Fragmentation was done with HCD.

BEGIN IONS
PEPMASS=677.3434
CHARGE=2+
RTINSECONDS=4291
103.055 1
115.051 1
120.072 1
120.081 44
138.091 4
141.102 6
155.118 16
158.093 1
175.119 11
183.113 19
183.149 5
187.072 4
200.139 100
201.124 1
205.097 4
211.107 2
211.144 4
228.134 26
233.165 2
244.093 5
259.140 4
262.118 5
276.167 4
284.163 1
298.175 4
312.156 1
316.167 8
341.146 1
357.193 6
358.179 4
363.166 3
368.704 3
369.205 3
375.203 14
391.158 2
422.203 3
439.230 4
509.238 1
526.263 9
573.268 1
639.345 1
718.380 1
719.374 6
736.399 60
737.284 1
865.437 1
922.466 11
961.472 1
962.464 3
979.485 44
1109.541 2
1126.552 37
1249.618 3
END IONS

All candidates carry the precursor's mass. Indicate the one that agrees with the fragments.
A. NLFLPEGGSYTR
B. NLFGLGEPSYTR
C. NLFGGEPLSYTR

NLFGGEPLSYTR, choice C. Match counts for b and y ions: 8 for A, 9 for B and 13 for C.

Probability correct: 0.99
Fragment assignments: GG internal at 115.051, imm. F at 120.081, y1-NH3 at 158.093, y1 at 175.119, LS-H2O internal at 183.113, PL-CO internal at 183.149, GE internal at 187.072, a2 at 200.139, LS internal at 201.124, FG internal at 205.097, b2-NH3 at 211.107, PL internal at 211.144, b2 at 228.134, GGE internal at 244.093, y2-NH3 at 259.140, FGG internal at 262.118, y2 at 276.167, PLS internal at 298.175, GGEP internal at 341.146, b3-H2O at 357.193, b3-NH3 at 358.179, y6++ at 368.704, b3 at 375.203, y3-NH3 at 422.203, y3 at 439.230, y4-NH3 at 509.238, y4 at 526.263, y5 at 639.345, y6-NH3 at 719.374, y6 at 736.399, y7 at 865.437, y8 at 922.466, y9-H2O at 961.472, y9-NH3 at 962.464, y9 at 979.485, y10 at 1126.552